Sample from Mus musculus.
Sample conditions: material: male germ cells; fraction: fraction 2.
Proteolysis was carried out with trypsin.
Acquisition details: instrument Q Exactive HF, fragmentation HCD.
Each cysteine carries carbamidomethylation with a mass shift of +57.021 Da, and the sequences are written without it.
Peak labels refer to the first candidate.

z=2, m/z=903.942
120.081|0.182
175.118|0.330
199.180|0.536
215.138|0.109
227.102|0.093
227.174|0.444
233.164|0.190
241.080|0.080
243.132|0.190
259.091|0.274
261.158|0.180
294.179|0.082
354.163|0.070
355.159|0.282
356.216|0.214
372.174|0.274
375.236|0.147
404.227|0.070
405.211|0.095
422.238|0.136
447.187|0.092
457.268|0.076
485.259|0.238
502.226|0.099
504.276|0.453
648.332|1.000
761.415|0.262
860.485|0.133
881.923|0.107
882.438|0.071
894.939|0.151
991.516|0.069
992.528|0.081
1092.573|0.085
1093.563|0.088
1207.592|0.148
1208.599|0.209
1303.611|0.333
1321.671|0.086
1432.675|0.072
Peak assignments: nothing assigned
Top candidate: no reliable match
Precursor neutral mass: 1805.869 Da